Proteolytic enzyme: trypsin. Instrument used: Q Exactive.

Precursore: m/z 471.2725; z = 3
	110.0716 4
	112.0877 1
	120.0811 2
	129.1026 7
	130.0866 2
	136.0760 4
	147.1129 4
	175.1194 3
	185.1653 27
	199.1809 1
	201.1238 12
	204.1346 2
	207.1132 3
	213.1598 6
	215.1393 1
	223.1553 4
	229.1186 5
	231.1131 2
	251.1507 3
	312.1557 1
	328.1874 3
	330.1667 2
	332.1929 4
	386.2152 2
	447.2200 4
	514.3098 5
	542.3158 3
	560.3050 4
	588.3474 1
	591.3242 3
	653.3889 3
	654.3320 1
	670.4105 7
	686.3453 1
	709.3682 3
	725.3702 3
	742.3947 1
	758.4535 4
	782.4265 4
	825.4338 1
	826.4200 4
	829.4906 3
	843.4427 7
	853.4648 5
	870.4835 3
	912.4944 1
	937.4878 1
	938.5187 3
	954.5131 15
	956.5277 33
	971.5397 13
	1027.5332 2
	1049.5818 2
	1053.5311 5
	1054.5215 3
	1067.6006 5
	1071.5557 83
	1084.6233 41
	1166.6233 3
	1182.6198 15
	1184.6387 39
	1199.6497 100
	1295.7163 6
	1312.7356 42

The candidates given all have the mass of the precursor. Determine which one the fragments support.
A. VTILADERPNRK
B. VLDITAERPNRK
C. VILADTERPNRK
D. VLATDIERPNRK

Candidate B.

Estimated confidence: 99%
Assignments: y10+ (1199.6497), y11+ (1312.7356), y9+ (1084.6233), a2+ (185.1653), y10-NH3+ (1182.6198), y8-NH3+ (954.5131), y8+ (971.5397), LD-CO internal (201.1238), y1-H2O+ (129.1026), y5+ (670.4105), b2+ (213.1598), y11-NH3+ (1295.7163), y9-NH3+ (1067.6006), y4+ (514.3098), y7-NH3+ (853.4648), LD internal (229.1186), y6-NH3+ (782.4265), y1+ (147.1129), b5+ (542.3158), b3+ (328.1874), y7+ (870.4835), y10-H2O++ (591.3242), y5-NH3+ (653.3889), y1-NH3+ (130.0866), DIT internal (330.1667), DIT-H2O internal (312.1557), b7+ (742.3947), IT internal (215.1393), immonium R-NH3 (112.0877)